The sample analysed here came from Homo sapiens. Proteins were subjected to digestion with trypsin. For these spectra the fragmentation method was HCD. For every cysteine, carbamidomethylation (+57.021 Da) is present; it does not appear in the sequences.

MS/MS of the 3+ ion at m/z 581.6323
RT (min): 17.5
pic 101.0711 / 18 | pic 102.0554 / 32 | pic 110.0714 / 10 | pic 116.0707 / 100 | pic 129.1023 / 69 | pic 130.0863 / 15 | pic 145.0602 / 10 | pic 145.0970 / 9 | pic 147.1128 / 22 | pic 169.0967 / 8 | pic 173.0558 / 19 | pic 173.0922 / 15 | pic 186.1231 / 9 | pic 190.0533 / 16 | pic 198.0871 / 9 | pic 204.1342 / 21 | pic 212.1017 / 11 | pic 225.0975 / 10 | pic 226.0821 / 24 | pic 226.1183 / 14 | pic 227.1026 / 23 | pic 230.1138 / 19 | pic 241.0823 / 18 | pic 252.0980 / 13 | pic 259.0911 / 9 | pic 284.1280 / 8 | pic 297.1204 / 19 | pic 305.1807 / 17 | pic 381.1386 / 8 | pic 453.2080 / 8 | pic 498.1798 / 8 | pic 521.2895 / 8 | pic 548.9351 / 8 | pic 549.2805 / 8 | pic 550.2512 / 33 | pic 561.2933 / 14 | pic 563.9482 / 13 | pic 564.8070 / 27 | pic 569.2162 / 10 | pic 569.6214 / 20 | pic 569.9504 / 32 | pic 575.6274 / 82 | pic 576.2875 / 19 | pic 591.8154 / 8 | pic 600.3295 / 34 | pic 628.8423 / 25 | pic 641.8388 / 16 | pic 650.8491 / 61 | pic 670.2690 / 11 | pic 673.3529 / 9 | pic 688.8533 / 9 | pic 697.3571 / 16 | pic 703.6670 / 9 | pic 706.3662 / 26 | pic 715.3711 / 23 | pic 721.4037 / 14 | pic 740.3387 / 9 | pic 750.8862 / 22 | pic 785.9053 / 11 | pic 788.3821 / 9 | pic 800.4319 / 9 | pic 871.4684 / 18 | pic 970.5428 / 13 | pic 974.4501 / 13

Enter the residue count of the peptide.
Residue count: 17.

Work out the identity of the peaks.
y1+: 147.1128
y2+: 204.1342
y3+: 305.1807
y7+: 800.4319
y8+: 871.4684
y9+: 970.5428
y10++: 521.2895
y11++: 564.8070
y12++: 600.3295
y13++: 650.8491
y14++: 715.3711
y15++: 750.8862
y1-H2O+: 129.1023
y1-NH3+: 130.0863
y2-H2O+: 186.1231
y12-NH3++: 591.8154
y13-H2O++: 641.8388
y14-H2O++: 706.3662
b2-H2O+: 225.0975
b2-NH3+: 226.0821
b3-NH3+: 297.1204
a1+: 101.0711
p-H2O+++: 575.6274
internal TA-CO: 145.0970
internal TA: 173.0922
internal ASA-H2O: 212.1017
internal ASA: 230.1138
imm E: 102.0554
imm H: 110.0714

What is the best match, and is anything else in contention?
* QNAETASAVATRTHTGK [0.99]

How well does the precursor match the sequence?
That is an error of +2.5 ppm, since the calculated m/z is 581.6309.

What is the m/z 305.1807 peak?
It is y3+ at m/z 305.1807: the last 3 residues (TGK), charge 1+.

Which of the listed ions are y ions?
y1, y2, y3, y7, y8, y9, y10, y11, y12, y13, y14 and y15.